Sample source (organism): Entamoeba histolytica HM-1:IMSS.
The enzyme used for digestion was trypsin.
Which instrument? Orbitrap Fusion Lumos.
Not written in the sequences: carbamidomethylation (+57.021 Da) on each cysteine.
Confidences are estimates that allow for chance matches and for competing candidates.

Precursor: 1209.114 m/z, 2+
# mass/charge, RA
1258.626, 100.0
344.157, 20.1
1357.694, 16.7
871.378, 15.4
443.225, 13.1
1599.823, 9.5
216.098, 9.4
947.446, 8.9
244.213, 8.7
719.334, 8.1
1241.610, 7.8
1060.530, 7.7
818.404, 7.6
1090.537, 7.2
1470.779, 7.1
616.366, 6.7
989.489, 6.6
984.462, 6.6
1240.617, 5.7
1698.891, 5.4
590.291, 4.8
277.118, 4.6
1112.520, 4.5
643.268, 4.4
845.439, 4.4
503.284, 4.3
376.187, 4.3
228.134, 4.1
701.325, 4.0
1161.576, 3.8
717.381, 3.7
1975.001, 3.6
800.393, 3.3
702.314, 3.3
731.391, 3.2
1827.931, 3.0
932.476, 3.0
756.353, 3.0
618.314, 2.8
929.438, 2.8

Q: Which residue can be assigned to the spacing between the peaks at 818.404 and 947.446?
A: Subtraction gives 129.042, which matches the residue mass of glutamate (E) (129.043).

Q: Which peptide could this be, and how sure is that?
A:
  SQQVFEVELVPATGSNDLDIQK | high, 99%

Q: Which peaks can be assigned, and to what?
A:
216.098,b2
228.134,internal QV
277.118,internal FE
344.157,b3
376.187,internal VFE
443.225,b4
503.284,y4
590.291,b5
616.366,y5
701.325,b6-H2O
702.314,b6-NH3
719.334,b6
731.391,y6
800.393,b7-H2O
818.404,b7
845.439,y7
929.438,b8-H2O
932.476,y8
947.446,b8
989.489,y9
1060.530,b9
1090.537,y10
1161.576,y11
1240.617,y12-H2O
1241.610,y12-NH3
1258.626,y12
1357.694,y13
1470.779,y14
1599.823,y15
1698.891,y16
1827.931,y17
1975.001,y18

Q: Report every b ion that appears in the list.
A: b2, b3, b4, b5, b6, b7, b8 and b9.

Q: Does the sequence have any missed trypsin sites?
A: Zero.

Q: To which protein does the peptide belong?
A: PIWI, putative (EHI_125650, C4LVV2), residues 115 to 136.